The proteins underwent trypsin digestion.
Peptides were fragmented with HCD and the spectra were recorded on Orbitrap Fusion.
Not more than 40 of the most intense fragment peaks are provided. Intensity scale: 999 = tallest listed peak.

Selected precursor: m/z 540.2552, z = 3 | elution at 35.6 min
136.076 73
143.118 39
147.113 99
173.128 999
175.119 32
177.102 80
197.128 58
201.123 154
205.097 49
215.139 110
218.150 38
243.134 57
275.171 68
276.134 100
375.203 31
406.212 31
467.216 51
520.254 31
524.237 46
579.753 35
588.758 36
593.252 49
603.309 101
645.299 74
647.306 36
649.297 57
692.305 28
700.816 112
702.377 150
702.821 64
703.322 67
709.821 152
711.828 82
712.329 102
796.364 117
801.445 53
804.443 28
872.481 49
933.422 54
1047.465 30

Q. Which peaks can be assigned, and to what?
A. 173.128 = a2; 201.123 = b2; 709.821 = y12²⁺; 796.364 = y7; 700.816 = y12-H2O²⁺; 215.139 = int(IE-CO); 147.113 = y1; 645.299 = y11²⁺; 275.171 = y3; 243.134 = int(IE); 649.297 = y6; 933.422 = y8; 467.216 = y8²⁺; 524.237 = y9²⁺; 218.150 = y2; 588.758 = y10²⁺; 579.753 = y10-H2O²⁺; 406.212 = y4; 520.254 = y5; 1047.465 = y9; 692.305 = b12-H2O²⁺

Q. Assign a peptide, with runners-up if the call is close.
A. SIELENHFENMGAK, probability 99%

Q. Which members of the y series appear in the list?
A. y1, y2, y3, y4, y5, y6, y7, y8, y9, y10, y11 and y12.

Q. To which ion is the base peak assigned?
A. m/z 173.128 is a2: the first 2 residues (SI), charge 1+, minus CO.

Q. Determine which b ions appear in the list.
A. b2.